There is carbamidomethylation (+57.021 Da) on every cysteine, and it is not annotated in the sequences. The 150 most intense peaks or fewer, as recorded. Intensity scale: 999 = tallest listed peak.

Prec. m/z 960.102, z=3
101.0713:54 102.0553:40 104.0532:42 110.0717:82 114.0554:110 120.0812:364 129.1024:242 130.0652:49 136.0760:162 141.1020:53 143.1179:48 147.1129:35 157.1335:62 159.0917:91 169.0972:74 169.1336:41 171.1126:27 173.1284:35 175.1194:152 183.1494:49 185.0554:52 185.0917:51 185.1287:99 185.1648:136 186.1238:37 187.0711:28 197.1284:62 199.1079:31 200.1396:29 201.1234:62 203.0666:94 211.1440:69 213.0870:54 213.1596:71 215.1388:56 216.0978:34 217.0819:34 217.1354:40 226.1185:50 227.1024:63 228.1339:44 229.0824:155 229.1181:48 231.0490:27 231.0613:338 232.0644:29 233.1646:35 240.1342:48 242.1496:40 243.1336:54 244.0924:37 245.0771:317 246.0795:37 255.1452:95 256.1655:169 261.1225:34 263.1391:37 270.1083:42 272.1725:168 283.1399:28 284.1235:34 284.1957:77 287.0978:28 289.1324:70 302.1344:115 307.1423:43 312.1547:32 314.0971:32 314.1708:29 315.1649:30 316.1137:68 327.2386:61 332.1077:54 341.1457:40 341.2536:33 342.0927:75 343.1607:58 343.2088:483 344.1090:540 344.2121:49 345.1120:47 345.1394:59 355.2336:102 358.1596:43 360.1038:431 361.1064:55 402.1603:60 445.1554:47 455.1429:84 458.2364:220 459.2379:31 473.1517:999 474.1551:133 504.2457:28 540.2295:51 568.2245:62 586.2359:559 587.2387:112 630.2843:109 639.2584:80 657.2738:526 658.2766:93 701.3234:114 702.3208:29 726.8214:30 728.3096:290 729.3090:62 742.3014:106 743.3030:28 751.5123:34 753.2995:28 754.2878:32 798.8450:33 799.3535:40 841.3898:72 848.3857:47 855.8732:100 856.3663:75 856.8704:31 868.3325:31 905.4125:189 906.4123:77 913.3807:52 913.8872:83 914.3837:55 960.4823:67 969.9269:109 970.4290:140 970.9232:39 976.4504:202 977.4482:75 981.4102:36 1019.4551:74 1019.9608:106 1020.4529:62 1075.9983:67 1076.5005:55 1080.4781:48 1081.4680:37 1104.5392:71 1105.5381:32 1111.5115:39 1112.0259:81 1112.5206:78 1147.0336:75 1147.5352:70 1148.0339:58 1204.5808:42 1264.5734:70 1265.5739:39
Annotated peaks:
175.1194 → y_1
272.1725 → y_2
343.2088 → y_3
458.2364 → y_4
630.2843 → y_6
701.3234 → y_7
848.3857 → y_8
905.4125 → y_9
976.4504 → y_10
1104.5392 → y_11
1264.5734 → y_12
726.8214 → y_14++
798.8450 → y_16++
855.8732 → y_17++
913.3807 → y_18++
969.9269 → y_19++
1019.4551 → y_20++
1075.9983 → y_21++
1111.5115 → y_22++
1147.0336 → y_23++
114.0554 → b_1
229.0824 → b_2
344.1090 → b_3
473.1517 → b_4
586.2359 → b_5
657.2738 → b_6
728.3096 → b_7
841.3898 → b_8
255.1452 → y_2-NH3
455.1429 → b_4-H2O
568.2245 → b_5-H2O
639.2584 → b_6-H2O
1080.4781 → b_21-H2O++
316.1137 → a_3
445.1554 → a_4
141.1020 → internal-AP-CO
157.1335 → internal-IA-CO
169.0972 → internal-AP
185.1287 → internal-IA
185.1648 → internal-LV-CO
187.0711 → internal-DA
200.1396 → internal-KA
201.1234 → internal-ID-CO
203.0666 → internal-DD-CO
213.1596 → internal-LV
215.1388 → internal-EI-CO
217.0819 → internal-DE-CO
229.1181 → internal-ID
231.0613 → internal-DD
243.1336 → internal-EI
244.0924 → internal-AGD
245.0771 → internal-DE
256.1655 → internal-IAA
284.1235 → internal-DAP
284.1957 → internal-ALV
287.0978 → internal-DNG
289.1324 → internal-CK
314.1708 → internal-EIA
342.0927 → internal-DDE-H2O
343.1607 → internal-IDN
355.2336 → internal-AALV
358.1596 → internal-DEI
360.1038 → internal-DDE
102.0553 → Imm-E
104.0532 → Imm-M
120.0812 → Imm-F
232.0644 → internal-DD 13C
246.0795 → internal-DE 13C
344.2121 → y_3 13C
345.1120 → b_3 13C
361.1064 → internal-DDE 13C
459.2379 → y_4 13C
474.1551 → b_4 13C
587.2387 → b_5 13C
658.2766 → b_6 13C
702.3208 → y_7 13C
729.3090 → b_7 13C
799.3535 → y_16++ 13C
906.4123 → y_9 13C
913.8872 → y_18++ 13C
914.3837 → y_18++ 13C2
970.4290 → y_19++ 13C
970.9232 → y_19++ 13C2
977.4482 → y_10 13C
1019.9608 → y_20++ 13C
1076.5005 → y_21++ 13C
1105.5381 → y_11 13C
1147.5352 → y_23++ 13C
1148.0339 → y_23++ 13C2
1265.5739 → y_12 13C
Best hit: [Acetyl]-ADDEIAALVIDNGSGMCKAGFAGDDAPR (prob. 99%)
Molecular formula: C119H188N34O45S2
Matched intensity: 77%
Bonds covered: 24 of 27
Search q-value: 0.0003
Measured neutral mass: 2877.284 Da

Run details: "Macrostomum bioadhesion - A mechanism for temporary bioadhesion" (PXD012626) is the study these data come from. The biological source of the sample is Macrostomum lignano. The peptides result from digestion with trypsin. Instrument = Q Exactive; fragmentation = HCD.